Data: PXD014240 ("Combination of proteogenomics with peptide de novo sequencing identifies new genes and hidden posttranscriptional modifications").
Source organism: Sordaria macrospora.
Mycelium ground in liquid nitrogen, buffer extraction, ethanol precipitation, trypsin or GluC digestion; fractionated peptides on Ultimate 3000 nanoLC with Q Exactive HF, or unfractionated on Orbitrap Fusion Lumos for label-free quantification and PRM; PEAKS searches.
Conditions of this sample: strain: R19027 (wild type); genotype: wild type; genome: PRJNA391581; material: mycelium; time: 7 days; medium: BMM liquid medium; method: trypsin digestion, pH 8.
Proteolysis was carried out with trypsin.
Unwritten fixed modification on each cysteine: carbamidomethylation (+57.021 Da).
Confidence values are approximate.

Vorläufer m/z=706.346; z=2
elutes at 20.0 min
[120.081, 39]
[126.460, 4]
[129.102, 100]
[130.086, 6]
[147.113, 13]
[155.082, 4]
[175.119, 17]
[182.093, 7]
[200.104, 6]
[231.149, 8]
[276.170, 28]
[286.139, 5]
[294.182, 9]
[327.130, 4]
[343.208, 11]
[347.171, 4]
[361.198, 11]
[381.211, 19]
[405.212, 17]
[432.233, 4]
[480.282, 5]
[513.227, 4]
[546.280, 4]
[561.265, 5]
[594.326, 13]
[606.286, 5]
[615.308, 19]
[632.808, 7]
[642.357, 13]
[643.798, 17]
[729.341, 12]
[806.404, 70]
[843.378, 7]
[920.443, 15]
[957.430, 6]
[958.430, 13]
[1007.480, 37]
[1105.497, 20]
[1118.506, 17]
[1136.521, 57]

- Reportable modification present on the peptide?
  No, none to report.

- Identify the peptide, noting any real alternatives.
  FKESNPDNVSFK - 0.99

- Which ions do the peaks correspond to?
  {"120.081": "Imm-F", "129.102": "y1-H2O", "130.086": "y1-NH3", "147.113": "y1", "276.170": "b2", "294.182": "y2", "327.130": "internal-NPD", "381.211": "y3", "405.212": "b3", "480.282": "y4", "513.227": "internal-PDNVS", "594.326": "y5", "606.286": "b5", "632.808": "y11 2+", "806.404": "y7", "920.443": "y8", "1007.480": "y9", "1118.506": "b10", "1136.521": "y10"}

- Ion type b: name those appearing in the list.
  b2, b3, b5 and b10.

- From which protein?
  HMA domain-containing protein (SMACR_08246, A0A8S8ZQ87), residues 30 to 41.

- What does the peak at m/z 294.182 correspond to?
  m/z 294.182 = y2; the last 2 residues (FK), charge 1+.

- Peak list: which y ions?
  y1, y2, y3, y4, y5, y7, y8, y9, y10 and y11.